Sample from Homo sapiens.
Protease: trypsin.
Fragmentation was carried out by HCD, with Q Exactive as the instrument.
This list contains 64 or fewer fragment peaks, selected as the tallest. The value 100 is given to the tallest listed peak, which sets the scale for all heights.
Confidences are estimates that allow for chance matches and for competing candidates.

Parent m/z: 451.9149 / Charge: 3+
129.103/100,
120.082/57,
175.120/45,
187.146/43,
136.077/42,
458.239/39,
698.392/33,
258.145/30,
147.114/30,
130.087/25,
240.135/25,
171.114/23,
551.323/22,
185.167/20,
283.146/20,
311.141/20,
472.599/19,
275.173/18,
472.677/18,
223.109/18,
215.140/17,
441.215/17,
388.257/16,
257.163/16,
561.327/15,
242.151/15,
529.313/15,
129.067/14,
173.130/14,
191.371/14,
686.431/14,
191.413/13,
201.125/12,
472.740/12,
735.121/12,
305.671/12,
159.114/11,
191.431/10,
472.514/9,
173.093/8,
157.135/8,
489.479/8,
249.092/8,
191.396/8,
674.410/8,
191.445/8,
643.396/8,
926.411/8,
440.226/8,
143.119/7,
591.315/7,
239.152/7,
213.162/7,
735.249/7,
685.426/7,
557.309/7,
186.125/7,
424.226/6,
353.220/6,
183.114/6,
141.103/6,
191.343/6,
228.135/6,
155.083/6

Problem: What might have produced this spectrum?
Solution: AGKSNPTFYLQK
Assignment confidence: very strong, 99%
Could also be: none found

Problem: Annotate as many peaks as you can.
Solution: 120.08: imm F, 129.07: b2+, 129.10: y1-H2O+, 130.09: y1-NH3+, 136.08: imm Y, 147.11: y1+, 239.15: b3-H2O+, 240.14: b3-NH3+, 257.16: b3+, 258.15: y2-NH3+, 275.17: y2+, 388.26: y3+, 424.23: internal FYL, 440.23: b5-H2O+, 441.22: b5-NH3+, 458.24: b5+, 551.32: y4+, 698.39: y5+

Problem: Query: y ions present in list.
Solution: y1, y2, y3, y4 and y5.

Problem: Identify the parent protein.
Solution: Acyl-CoA dehydrogenase family member 11 (ACAD11, Q709F0), residues 51 to 62.

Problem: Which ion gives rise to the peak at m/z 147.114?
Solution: The peak at m/z 147.114 comes from y1+, that is, the last residue (K), charge 1+.

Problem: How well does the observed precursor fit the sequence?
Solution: The calculated m/z comes out at 451.9102, for an error of +10.3 ppm.